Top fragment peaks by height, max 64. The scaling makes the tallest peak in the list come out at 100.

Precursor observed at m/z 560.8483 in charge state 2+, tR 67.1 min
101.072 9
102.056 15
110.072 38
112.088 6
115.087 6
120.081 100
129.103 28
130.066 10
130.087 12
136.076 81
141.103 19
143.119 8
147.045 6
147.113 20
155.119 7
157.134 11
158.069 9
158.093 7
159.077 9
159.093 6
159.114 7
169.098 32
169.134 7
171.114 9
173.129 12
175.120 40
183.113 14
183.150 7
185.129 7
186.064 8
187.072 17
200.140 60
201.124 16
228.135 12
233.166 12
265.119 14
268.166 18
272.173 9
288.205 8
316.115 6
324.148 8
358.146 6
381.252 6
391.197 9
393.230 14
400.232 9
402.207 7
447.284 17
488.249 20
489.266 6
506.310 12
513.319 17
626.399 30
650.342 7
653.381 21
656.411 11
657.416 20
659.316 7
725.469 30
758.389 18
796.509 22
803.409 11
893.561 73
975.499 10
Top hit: NLPAVLLQPR
How sure: 99%
PTMs: none
Error: +5.0 ppm
Intensity explained: 33%
Taxon: Homo sapiens
Precursor neutral mass: 1119.682 Da
Cleavage: one end was not made by the enzyme
Stretches of unproven order: N1-L2
Ions assigned:
Imm-Q: 101.072
Imm-R-NH3: 112.088
y_1-NH3: 158.093
y_1: 175.120
a_2: 200.140
b_2: 228.135
internal-PAV: 268.166
y_2: 272.173
internal-LPAV: 381.252
y_3: 400.232
y_8(2+): 447.284
y_4: 513.319
y_5: 626.399
y_6: 725.469
y_7: 796.509
y_8: 893.561

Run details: Species: Homo sapiens. Sample details: strain: U-2 OS; material: cells. Digestion was done with trypsin. Measured on Q Exactive HF (HCD).